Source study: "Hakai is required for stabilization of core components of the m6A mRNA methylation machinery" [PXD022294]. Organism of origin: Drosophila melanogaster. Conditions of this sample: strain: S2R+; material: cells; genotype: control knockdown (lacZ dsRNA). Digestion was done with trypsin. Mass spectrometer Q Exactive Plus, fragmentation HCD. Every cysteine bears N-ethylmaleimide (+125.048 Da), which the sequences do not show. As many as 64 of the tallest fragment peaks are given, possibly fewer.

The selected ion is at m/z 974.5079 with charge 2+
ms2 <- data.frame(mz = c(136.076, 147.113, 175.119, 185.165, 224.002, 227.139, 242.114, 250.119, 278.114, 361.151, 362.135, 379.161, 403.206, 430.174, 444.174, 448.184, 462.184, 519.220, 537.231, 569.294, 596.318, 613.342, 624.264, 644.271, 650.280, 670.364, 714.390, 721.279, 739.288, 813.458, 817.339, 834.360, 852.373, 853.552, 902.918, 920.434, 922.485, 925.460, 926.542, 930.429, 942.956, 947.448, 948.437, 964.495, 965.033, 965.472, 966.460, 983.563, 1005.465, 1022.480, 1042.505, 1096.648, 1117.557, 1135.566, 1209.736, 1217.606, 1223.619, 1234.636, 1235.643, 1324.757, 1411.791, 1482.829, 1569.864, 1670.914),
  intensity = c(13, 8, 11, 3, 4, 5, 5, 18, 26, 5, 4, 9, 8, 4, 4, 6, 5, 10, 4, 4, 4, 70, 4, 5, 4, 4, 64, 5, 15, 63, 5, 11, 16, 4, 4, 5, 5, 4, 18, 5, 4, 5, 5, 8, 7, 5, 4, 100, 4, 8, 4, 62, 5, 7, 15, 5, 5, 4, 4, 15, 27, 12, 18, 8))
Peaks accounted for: 175.119 y(1) +R, 403.206 y(3) +NN, 613.342 y(5) +PI, 714.390 y(6) +T, 813.458 y(7) +V, 926.542 y(8) +I, 983.563 y(9) +G, 1096.648 y(10) +L, 1209.736 y(11) +I, 1324.757 y(12) +D, 1411.791 y(13) +S, 1482.829 y(14) +A, 1569.864 y(15) +S, 1670.914 y(16) +T, 278.114 b(2) +NY, 379.161 b(3) +T, 537.231 b(5) +SA, 624.264 b(6) +S, 739.288 b(7) +D, 852.373 b(8) +I, 1022.480 b(10) +LG, 1135.566 b(11) +I, 1234.636 b(12) +V, 596.318 y(5)-NH3, 361.151 b(3)-H2O, 362.135 b(3)-NH3, 448.184 b(4)-H2O, 519.220 b(5)-H2O, 721.279 b(7)-H2O, 834.360 b(8)-H2O, 947.448 b(9)-H2O, 948.437 b(9)-NH3, 1117.557 b(11)-H2O, 1217.606 b(12)-NH3, 250.119 a(2), 136.076 immonium Y, 1235.643 b(12) isotope
Interpretation: NYTSASDILGIVTPINNR
Probability correct: 0.99
Formula: C84H138N24O29
Monoisotopic mass: 1947.0062 Da
Error: -2.5 ppm
Share of listed intensity explained: 84%
Bonds covered: 14 of 17
Observed mass: 1947.001 Da
Residues the ladder does not order: N1-Y2, P14-I15